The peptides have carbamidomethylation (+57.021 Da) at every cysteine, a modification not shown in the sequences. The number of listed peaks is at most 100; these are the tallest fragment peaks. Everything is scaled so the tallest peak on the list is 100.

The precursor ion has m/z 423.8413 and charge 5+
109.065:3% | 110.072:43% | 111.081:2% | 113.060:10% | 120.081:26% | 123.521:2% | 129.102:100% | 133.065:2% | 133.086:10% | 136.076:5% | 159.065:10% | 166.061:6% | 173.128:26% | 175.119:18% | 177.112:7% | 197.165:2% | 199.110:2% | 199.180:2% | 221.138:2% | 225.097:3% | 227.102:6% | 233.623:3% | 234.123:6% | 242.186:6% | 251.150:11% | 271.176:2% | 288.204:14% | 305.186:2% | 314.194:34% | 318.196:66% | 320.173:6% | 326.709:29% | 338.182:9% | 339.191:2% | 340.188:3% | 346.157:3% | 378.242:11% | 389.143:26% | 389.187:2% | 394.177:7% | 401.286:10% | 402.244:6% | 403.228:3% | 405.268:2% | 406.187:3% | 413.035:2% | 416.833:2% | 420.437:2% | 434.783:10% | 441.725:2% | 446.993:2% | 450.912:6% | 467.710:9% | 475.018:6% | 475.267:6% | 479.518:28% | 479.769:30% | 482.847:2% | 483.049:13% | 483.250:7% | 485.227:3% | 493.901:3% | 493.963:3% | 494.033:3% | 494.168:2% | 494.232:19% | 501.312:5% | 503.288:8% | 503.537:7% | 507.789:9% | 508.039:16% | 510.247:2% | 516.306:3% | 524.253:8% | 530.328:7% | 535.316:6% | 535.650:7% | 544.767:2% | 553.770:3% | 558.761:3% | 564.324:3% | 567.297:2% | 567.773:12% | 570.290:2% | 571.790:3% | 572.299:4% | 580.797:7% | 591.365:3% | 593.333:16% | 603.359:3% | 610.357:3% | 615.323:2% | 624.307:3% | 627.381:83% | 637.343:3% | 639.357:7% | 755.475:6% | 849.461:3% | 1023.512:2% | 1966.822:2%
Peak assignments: y1 +R at 175.119, y2 +L at 288.204, y3 +L at 401.286, y4 +E at 530.328, y5 +P at 627.381, y5++ at 314.194, y6 +K at 755.475, y6++ at 378.242, y7++ +L at 434.783, y12+++ at 516.306, y13+++ +G at 535.316, y14+++ +S at 564.324, y15+++ +S at 593.333, b3 +SIH at 338.182, b9++ at 494.232, b10++ +F at 567.773, b11++ +L at 624.307, b15+++ at 572.299, y2-NH3 at 271.176, y5-NH3 at 610.357, y5-H2O++ at 305.186, b3-H2O at 320.173, b9-H2O++ at 485.227, b10-H2O++ at 558.761, a2 at 173.128, precursor-NH3^5 at 420.437, int(PEL) at 340.188, H immonium at 110.072, F immonium at 120.081, y13+++ iso1 at 535.650
Likeliest peptide: SIHSSGFRDFLLKPELLR [99%]
Mods: none
Bonds covered: 13 of 17
Neutral mass: 2114.170 Da
Residues whose order the peaks leave open: S1-H3, F7-D9

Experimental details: The biological source of the sample is Homo sapiens. Experimental condition: clinical group: acute myeloid leukemia; method: Q Exactive LC-MS/MS. Fragmentation type: HCD.